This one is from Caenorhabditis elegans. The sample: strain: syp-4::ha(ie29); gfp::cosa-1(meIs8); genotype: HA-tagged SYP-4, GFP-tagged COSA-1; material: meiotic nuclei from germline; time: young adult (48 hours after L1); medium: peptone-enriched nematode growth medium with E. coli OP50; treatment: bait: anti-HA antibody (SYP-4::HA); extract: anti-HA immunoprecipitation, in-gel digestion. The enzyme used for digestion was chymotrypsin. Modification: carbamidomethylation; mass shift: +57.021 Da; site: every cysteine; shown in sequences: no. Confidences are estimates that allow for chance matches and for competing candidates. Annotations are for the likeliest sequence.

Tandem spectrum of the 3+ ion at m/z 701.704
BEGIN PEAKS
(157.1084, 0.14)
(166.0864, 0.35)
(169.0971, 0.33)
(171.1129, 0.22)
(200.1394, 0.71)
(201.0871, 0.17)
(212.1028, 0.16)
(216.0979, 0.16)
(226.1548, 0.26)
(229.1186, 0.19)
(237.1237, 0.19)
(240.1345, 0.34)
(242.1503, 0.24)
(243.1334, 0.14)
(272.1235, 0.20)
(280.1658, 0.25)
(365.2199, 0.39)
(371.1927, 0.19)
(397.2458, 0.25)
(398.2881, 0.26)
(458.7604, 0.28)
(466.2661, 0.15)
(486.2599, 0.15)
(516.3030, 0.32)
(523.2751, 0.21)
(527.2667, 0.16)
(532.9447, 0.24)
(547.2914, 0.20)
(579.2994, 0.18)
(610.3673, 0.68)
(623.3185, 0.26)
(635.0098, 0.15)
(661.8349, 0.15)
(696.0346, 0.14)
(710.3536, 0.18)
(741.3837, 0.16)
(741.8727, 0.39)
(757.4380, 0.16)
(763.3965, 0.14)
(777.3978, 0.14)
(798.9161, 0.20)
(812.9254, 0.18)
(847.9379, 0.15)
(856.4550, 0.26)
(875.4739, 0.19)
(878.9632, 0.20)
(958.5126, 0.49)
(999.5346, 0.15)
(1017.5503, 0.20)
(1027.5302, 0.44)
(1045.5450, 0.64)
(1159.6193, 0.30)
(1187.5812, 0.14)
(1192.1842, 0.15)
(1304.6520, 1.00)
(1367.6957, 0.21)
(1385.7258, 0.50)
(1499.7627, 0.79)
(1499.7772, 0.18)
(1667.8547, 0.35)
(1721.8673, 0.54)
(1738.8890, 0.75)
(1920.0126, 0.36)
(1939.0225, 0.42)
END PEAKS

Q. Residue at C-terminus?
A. It is phenylalanine (F).

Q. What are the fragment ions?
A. 166.0864 -> y1; 237.1237 -> y2; 365.2199 -> y3; 398.2881 -> b3; 610.3673 -> b5; 757.4380 -> b6; 958.5126 -> b8; 1045.5450 -> b9; 523.2751 -> b9++; 1385.7258 -> b12; 1499.7627 -> b13; 798.9161 -> b14++; 1667.8547 -> b15; 1738.8890 -> b16; 1027.5302 -> b9-H2O; 741.3837 -> b13-H2O++; 741.8727 -> b13-NH3++; 1721.8673 -> b16-NH3; 1920.0126 -> b18-H2O; 1017.5503 -> a9; 696.0346 -> prec-NH3+++; 169.0971 -> int(PA); 200.1394 -> int(AK); 212.1028 -> int(NP); 226.1548 -> int(KP); 240.1345 -> int(PAA); 623.3185 -> int(PKDNPA)

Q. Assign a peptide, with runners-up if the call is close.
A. RLKPDFSNSPKDNPAAKAF
Est. probability: 99%

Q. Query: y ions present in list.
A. y1, y2 and y3.

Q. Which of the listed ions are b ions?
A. b3, b5, b6, b8, b9, b12, b13, b14, b15 and b16.

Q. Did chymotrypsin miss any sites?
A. Total missed: 2 (after L2 and F6).

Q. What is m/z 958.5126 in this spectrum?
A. The peak at m/z 958.5126 is assigned to b8, which represents the first 8 residues (RLKPDFSN), charge 1+.